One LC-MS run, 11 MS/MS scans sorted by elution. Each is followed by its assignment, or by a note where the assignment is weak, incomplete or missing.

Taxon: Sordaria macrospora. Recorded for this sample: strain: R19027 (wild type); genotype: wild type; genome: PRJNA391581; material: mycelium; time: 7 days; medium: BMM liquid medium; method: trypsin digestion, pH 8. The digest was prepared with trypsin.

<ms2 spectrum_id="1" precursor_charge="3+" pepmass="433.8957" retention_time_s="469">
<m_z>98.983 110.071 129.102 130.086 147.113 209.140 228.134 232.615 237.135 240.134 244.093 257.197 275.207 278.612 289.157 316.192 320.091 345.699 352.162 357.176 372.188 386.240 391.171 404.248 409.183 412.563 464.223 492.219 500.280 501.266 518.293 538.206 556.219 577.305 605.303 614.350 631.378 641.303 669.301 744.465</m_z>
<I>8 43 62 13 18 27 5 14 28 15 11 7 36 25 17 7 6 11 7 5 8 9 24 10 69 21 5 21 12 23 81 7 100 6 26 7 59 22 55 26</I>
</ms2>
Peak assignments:
147.113,y1 +K
275.207,y2 +K
404.248,y3 +E
518.293,y4 +N
631.378,y5 +L
316.192,y5++
744.465,y6 +L
237.135,b2 +HV
352.162,b3 +N(+0.98)
409.183,b4 +G
556.219,b5 +M(+15.99)
278.612,b5++
669.301,b6 +L
129.102,y1-H2O
130.086,y1-NH3
257.197,y2-H2O
386.240,y3-H2O
500.280,y4-H2O
501.266,y4-NH3
614.350,y5-NH3
391.171,b4-H2O
492.219,b5-CH4SO
538.206,b5-H2O
605.303,b6-CH4SO
209.140,a2
641.303,a6
412.563,parent-CH4SO+++
228.134,internal LN
244.093,internal NE
320.091,internal N(+0.98)GM(+15.99)
357.176,internal LNE
372.188,internal NEK
110.071,Imm-H
Candidate sequences:
* HVN(+0.98)GM(+15.99)LLNEKK [99%]
Intensity explained: 92%
Bonds covered: 9 of 10
Observed mass: 1298.665 Da
Residues whose order the peaks leave open: H1-V2

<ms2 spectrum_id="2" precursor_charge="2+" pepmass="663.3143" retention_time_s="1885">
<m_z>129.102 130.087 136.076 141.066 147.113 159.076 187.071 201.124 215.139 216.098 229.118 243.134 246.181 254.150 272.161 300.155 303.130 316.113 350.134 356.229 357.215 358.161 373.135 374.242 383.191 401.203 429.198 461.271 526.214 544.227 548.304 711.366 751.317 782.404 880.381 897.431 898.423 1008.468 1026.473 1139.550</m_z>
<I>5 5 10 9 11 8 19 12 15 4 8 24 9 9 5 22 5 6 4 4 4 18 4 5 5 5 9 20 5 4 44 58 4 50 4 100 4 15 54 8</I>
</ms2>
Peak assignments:
147.113,y1 +K
246.181,y2 +V
374.242,y3 +Q
461.271,y4 +S
548.304,y5 +S
711.366,y6 +Y
782.404,y7 +A
897.431,y8 +D
1026.473,y9 +E
1139.550,y10 +L
187.071,b2 +AD
300.155,b3 +L
429.198,b4 +E
544.227,b5 +D
129.102,y1-H2O
130.087,y1-NH3
356.229,y3-H2O
357.215,y3-NH3
383.191,y7-NH3++
1008.468,y9-H2O
526.214,b5-H2O
159.076,a2
272.161,a3
401.203,a4
201.124,internal DL-CO
215.139,internal LE-CO
216.098,internal SQ
229.118,internal DL
243.134,internal LE
303.130,internal SSQ
316.113,internal EDA
350.134,internal DAY
358.161,internal DLE
136.076,Imm-Y
Candidate sequences:
* ADLEDAYSSQVK [99%]
Intensity explained: 95%
Bonds covered: 10 of 11
Observed mass: 1324.614 Da
Residues whose order the peaks leave open: A1-D2

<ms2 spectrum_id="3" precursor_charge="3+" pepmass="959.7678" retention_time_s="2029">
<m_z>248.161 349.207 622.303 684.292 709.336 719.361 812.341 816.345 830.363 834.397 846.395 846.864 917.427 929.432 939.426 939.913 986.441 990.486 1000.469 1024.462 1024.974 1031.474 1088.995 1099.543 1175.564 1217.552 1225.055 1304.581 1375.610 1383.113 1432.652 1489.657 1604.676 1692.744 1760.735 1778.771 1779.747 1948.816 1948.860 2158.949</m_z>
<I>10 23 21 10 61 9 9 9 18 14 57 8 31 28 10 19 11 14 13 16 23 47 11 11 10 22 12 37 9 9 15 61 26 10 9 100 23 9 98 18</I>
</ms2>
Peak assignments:
248.161,y2 +TK
349.207,y3 +T
622.303,y6 +GTD
709.336,y7 +S
846.395,y8 +H
917.427,y9 +A
1031.474,y10 +N
1217.552,y11 +W
1304.581,y12 +S
1375.610,y13 +A
1432.652,y14 +G
1489.657,y15 +G
1604.676,y16 +D
1778.771,y18 +SS
939.426,y19++ +V
1948.860,y20 +A
1024.462,y21++ +V
830.363,b9
929.432,b10 +V
1000.469,b11 +A
1099.543,b12 +V
1760.735,y18-H2O
2158.949,y22-NH3
684.292,b8-H2O
812.341,b9-H2O
Candidate sequences:
* IGN(+0.98)GSGSQQVAVSSDGGASWNAHSGTDTTK [80%]
* IGNGSGSQQ(+0.98)VAVSSDGGASWNAHSGTDTTK [10%]
* IGNGSGSQ(+0.98)QVAVSSDGGASWNAHSGTDTTK [10%]
Too few site-determining ions to place the modification firmly.
Observed mass: 2876.282 Da

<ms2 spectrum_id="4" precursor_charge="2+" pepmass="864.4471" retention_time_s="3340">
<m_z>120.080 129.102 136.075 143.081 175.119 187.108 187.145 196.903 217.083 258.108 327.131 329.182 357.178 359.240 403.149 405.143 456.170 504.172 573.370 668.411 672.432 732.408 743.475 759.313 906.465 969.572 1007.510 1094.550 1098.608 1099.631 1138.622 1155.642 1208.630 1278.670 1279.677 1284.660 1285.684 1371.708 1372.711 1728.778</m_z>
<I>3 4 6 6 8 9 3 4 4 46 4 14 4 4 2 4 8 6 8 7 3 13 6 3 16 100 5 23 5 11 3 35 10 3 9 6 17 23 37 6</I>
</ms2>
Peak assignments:
175.119,y1 +R
359.240,y3 +AI
573.370,y5 +TL
672.432,y6 +V
743.475,y7 +A
969.572,y9 +PE
1098.608,y10 +E
1155.642,y11 +G
1371.708,y13 +SE
143.081,b2 +AA
258.108,b3 +D
357.178,b4 +V
759.313,b8
329.182,a4
187.108,internal VS
217.083,internal SE
1372.711,y13 M+1
Candidate sequences:
* AADVSEGEPEAVTLAIR [99%]
Intensity explained: 64%
Bonds covered: 11 of 16
Observed mass: 1726.880 Da
Residues whose order the peaks leave open: S5-E6, P9-E10, T13-L14, A15-I16

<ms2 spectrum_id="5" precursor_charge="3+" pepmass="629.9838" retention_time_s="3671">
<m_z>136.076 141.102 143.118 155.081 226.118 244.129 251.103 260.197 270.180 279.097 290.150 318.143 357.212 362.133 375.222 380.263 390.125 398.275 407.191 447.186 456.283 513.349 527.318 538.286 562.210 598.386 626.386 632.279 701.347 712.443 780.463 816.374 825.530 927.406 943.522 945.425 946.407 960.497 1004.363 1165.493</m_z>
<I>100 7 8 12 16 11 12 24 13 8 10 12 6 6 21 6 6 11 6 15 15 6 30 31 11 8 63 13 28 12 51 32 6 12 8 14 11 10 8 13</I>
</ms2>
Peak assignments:
260.197,y2 +KL
375.222,y3 +D
538.286,y4 +Y
701.347,y5 +Y
816.374,y6 +N(+0.98)
945.425,y7 +E
1165.493,y9 +GY
398.275,b4
527.318,b5 +E
626.386,b6 +V
780.463,b8 +PG
943.522,b9 +Y
357.212,y3-H2O
927.406,y7-H2O
141.102,b3-H2O++
380.263,b4-H2O
143.118,a2
155.081,internal PG
244.129,internal DK
251.103,internal N(+0.98)Y-CO
279.097,internal N(+0.98)Y
318.143,internal PGY
407.191,internal YDK
447.186,internal PGYE
456.283,internal KVEV
562.210,internal PGYEN(+0.98)
136.076,Imm-Y
Candidate sequences:
* GLKVEVPGYEN(+0.98)YYDKL [99%]
Intensity explained: 82%
Bonds covered: 11 of 15
Observed mass: 1886.930 Da
Residues whose order the peaks leave open: G1-V4, K15-L16

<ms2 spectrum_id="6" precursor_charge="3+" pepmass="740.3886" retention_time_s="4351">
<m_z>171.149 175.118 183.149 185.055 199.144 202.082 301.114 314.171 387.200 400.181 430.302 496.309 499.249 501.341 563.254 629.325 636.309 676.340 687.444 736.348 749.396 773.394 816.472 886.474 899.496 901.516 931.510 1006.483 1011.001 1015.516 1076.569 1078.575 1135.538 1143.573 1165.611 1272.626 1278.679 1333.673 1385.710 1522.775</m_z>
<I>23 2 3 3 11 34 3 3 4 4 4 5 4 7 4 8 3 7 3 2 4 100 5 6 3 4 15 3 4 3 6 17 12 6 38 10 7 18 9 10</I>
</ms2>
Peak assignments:
175.118,y1 +R
563.254,y5
676.340,y6 +L
773.394,y7 +P
387.200,y7++
886.474,y8 +I
1015.516,y9 +E
1143.573,y10 +Q
1272.626,y11 +E
1385.710,y12 +L
1522.775,y13 +H
1011.001,y18++
199.144,b2 +VV
314.171,b3 +D
499.249,b5 +AN
1076.569,b10
1333.673,b12 +QE
171.149,a2
301.114,internal DAN
400.181,internal VDAN
Candidate sequences:
* VVDANVVHLEQEIPLN(-17.03)GSFR [70%]
Observed mass: 2218.144 Da

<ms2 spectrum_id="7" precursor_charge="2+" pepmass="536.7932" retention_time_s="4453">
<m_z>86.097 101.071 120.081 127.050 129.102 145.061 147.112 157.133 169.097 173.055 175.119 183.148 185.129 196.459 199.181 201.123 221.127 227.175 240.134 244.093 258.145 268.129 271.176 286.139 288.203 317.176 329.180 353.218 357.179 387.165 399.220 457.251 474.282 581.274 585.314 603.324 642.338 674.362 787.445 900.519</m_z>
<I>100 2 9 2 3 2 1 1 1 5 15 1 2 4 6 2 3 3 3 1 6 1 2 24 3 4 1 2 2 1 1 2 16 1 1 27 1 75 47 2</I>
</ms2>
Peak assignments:
175.119,y1 +R
288.203,y2 +L
474.282,y3 +W
603.324,y4 +E
674.362,y5 +A
787.445,y6 +L
173.055,b2 +GD
286.139,b3 +I
399.220,b4 +L
271.176,y2-NH3
457.251,y3-NH3
585.314,y4-H2O
268.129,b3-H2O
145.061,a2
258.145,a3
157.133,internal LA-CO
185.129,internal LA
199.181,internal IL-CO
227.175,internal IL
387.165,internal AEW
86.097,Imm-L/I
Candidate sequences:
* GDILAEWLR [99%]
Intensity explained: 88%
Bonds covered: 7 of 8
Observed mass: 1071.572 Da
Residues whose order the peaks leave open: G1-D2

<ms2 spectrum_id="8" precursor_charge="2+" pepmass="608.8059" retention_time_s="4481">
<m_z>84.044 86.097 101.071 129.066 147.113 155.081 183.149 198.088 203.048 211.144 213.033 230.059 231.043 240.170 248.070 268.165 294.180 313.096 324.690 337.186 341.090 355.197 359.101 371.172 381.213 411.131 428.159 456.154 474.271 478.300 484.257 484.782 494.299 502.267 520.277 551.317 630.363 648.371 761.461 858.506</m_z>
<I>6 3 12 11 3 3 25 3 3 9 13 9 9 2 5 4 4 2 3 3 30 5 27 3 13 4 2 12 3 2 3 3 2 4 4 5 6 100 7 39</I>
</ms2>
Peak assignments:
147.113,y1 +K
294.180,y2 +F
381.213,y3 +S
494.299,y4 +I
551.317,y5 +G
648.371,y6 +P
324.690,y6++
761.461,y7 +L
858.506,y8 +P
231.043,b2 +C(+39.99)S
359.101,b3 +Q
456.154,b4 +P
630.363,y6-H2O
484.782,y9-H2O++
213.033,b2-H2O
341.090,b3-H2O
203.048,a2
428.159,a4
155.081,internal PG
183.149,internal PL-CO
211.144,internal PL
268.165,internal LPG
355.197,internal PGIS
478.300,internal PLPGI
502.267,internal PGISF
84.044,Imm-Q-NH3
86.097,Imm-L/I
101.071,Imm-Q
Candidate sequences:
* C(+39.99)SQPLPGISFK [75%]
Observed mass: 1215.597 Da

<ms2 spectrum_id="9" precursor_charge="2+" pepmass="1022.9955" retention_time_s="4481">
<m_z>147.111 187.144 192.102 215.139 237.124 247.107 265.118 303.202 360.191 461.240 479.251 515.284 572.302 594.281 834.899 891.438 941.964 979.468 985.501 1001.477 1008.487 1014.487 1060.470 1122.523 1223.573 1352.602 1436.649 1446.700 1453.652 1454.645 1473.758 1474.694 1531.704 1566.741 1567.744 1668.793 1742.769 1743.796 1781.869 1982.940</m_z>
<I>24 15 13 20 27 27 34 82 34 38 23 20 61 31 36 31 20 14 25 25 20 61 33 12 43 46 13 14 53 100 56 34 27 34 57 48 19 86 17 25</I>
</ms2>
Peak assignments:
147.111,y1 +K
303.202,y3 +GV
515.284,y5 +PD
572.302,y6 +G
985.501,y9 +NWI
1122.523,y10 +D(+21.98)
1223.573,y11 +T
1352.602,y12 +E
1453.652,y13 +T
1566.741,y14 +L
265.118,b2 +YT
479.251,b4 +LT
1060.470,b9
1742.769,b15
1436.649,y13-NH3
247.107,b2-H2O
360.191,b3-H2O
461.240,b4-H2O
237.124,a2
1014.487,parent-NH3++
187.144,internal TL-CO
215.139,internal TL
1567.744,y14 M+1
Candidate sequences:
* YTLTLTETDNWIGPDGVK with a sodium ion in place of a proton (+21.982 Da) (unlocalised) [90%]
Observed mass: 2043.976 Da

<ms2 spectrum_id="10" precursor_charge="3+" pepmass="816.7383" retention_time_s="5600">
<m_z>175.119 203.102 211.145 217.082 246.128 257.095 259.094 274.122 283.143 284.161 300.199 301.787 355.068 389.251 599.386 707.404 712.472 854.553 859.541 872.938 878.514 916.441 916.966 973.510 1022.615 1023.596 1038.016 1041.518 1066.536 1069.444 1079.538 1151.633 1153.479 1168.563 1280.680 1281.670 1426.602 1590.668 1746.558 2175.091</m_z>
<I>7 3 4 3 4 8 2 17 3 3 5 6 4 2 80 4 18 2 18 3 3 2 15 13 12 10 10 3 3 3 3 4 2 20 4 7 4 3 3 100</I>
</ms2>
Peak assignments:
175.119,y1 +R
389.251,y3 +TI
599.386,y5 +PL
300.199,y5++
712.472,y6 +I
859.541,y7 +F
1022.615,y8 +Y
1151.633,y9 +E
1280.680,y10 +E
2175.091,y18
274.122,b2 +IC(+57.02)
1069.444,b9
1426.602,b12 +VEE
1079.538,y18-NH3++
246.128,a2
211.145,internal IP
259.094,internal EE
Candidate sequences:
* IC(+57.02)TELSSQQVEEYFIPLTIR plus a sodium ion in place of a proton (+21.982 Da), site not determined [90%]
Observed mass: 2447.193 Da

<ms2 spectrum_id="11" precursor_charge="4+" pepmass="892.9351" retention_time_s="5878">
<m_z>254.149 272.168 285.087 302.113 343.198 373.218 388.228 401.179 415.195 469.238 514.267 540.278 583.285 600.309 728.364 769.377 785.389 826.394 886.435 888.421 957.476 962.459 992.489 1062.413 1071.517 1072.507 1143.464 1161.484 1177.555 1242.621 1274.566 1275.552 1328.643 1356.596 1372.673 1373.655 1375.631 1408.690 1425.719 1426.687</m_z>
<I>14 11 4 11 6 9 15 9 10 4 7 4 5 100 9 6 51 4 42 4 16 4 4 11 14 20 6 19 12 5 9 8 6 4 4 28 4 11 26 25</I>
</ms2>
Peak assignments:
388.228,y3 +NVR
600.309,y5 +PD
728.364,y6 +Q
785.389,y7 +G
886.435,y8 +T
957.476,y9 +A
1071.517,y10 +N
1328.643,y13 +SGL
1425.719,y14 +P
343.198,b4
1062.413,b11
1161.484,b12 +V
1274.566,b13 +L
583.285,y5-NH3
1408.690,y14-NH3
254.149,b3-H2O
469.238,b6-H2O
1143.464,b12-H2O
1356.596,b14-NH3
888.421,parent-NH3++++
302.113,internal WD
401.179,internal VWD
415.195,internal WDL
514.267,internal LVWD
540.278,internal PSGLNA
Candidate sequences:
* GTLASGGDDC(+57.02)QVLVWDLLNQPSGLNATGQPDNVR via the M+1 peak [85%]
Intensity explained: 73%
Bonds covered: 13 of 33
Observed mass: 3567.711 Da (M+1 peak)
Residues whose order the peaks leave open: G1-A4, S5-Q11, V14-Q20, S22-L24, P30-D31, N32-R34